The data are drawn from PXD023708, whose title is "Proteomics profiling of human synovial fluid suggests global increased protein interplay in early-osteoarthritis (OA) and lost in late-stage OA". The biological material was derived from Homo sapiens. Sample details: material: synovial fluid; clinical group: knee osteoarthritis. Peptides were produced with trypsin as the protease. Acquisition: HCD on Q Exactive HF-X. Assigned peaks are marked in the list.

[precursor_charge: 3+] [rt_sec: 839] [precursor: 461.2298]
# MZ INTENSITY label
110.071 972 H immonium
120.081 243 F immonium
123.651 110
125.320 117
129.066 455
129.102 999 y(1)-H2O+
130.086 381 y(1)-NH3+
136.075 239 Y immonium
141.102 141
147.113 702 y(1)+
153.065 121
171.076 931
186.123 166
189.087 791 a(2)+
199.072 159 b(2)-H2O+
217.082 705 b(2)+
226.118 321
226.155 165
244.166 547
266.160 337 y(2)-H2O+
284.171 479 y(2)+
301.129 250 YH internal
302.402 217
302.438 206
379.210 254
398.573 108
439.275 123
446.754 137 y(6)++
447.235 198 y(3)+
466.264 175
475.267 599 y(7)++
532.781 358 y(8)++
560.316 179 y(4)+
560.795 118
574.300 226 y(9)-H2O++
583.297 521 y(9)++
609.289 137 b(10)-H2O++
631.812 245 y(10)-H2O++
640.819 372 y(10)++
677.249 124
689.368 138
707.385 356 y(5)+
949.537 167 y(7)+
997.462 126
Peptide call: TDTDGK[Carbamidomethyl]FLYHK (confidence 0.90)
Modifications: carbamidomethylation on K6
Molecular formula: C62H92N16O20
Monoisotopic mass: 1380.6674 Da
Share of listed intensity explained: 68%
Protein: Protein AMBP (AMBP, P02760)
Residues: 101-111
Species: Homo sapiens